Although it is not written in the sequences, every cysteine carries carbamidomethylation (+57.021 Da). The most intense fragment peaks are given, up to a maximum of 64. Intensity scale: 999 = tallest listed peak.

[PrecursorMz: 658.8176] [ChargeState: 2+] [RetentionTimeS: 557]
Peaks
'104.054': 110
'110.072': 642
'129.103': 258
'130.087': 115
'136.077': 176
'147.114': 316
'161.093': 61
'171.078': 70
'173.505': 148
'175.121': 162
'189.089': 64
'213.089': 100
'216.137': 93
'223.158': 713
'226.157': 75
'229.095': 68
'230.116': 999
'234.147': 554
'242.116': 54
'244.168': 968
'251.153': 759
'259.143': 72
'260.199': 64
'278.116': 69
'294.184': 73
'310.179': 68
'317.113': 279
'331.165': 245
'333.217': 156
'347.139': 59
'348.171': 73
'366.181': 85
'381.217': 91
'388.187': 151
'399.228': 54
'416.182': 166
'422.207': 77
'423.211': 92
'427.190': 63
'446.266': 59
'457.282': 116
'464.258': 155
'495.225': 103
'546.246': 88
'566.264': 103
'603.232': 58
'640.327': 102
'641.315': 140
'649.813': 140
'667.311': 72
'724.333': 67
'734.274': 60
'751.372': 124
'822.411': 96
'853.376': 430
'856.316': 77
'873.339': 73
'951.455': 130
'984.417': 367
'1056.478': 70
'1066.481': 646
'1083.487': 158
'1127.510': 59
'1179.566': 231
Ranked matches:
* HLDEATGEMVSK 0.99
PTMs: none
Molecular formula: C54H89N15O21S
Calculated monoisotopic mass: 1315.6078 Da
Precursor mass error: +9.7 ppm
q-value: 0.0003
Organism: Saccharomyces cerevisiae
Peptide ends: one end was not made by the enzyme
Residues whose order the peaks leave open: none
Assignments:
* 104.054 = Imm-M
* 110.072 = Imm-H
* 129.103 = y1-H2O
* 130.087 = y1-NH3
* 147.114 = y1
* 216.137 = y2-H2O
* 223.158 = a2
* 230.116 = int ATG
* 234.147 = y2
* 251.153 = b2
* 333.217 = y3
* 348.171 = b3-H2O
* 366.181 = b3
* 427.190 = b8²⁺
* 464.258 = y4
* 495.225 = b4
* 566.264 = b5
* 649.813 = p-H2O²⁺
* 667.311 = b6
* 724.333 = b7
* 751.372 = y7
* 822.411 = y8
* 853.376 = b8
* 951.455 = y9
* 984.417 = b9
* 1066.481 = y10
* 1083.487 = b10
* 1179.566 = y11

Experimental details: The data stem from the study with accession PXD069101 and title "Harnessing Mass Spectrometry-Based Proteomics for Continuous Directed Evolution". organism=Saccharomyces cerevisiae. The sample: method: nano C18 LC, Orbitrap Fusion DDA, label-free. Proteins were proteolysed with trypsin. Fragmentation by HCD.